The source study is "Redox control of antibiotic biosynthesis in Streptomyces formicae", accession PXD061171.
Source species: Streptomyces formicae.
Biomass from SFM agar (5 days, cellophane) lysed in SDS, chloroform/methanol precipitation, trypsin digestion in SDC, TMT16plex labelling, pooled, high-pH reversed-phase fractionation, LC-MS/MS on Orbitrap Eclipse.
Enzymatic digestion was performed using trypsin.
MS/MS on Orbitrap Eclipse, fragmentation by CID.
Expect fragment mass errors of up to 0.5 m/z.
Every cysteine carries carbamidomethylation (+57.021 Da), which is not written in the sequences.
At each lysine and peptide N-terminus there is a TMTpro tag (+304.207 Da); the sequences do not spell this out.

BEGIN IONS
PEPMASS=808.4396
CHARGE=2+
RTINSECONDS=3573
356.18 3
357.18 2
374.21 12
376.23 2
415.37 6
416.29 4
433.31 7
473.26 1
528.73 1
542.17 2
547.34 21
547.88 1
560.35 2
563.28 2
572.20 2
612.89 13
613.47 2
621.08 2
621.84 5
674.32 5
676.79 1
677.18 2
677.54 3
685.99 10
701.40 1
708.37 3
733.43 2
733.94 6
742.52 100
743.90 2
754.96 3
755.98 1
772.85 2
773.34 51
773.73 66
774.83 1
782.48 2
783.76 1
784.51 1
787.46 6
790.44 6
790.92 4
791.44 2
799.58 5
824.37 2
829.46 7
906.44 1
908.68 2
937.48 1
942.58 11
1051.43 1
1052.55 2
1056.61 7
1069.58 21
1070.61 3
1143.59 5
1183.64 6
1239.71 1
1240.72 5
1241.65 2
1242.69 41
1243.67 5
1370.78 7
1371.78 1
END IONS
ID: QNPGQLNSVQLN, 0.99
Modified residues: only the fixed ones; Precursor mass error: -0.2 ppm; Explained intensity: 35%; Cleavages seen: 8 of 11; From protein: Uncharacterized protein (KY5_6403c, A0A291QI82); Species: Streptomyces formicae; Measured neutral mass: 1614.865 Da; Order not fixed by the main ion series: P3-Q5, L11-N12
Labelled peaks:
356.18	y3-H2O
374.21	y3
433.31	b1
473.26	y4
547.34	b2
560.35	y5
674.32	y6
787.46	y7
799.58	p-H2O 2+
829.46	b5
942.58	b6
1052.55	y10-NH3
1056.61	b7
1069.58	y10
1070.61	y10 isotope
1143.59	b8
1183.64	y11
1242.69	b9
1243.67	b9 isotope
1370.78	b10
1371.78	b10 isotope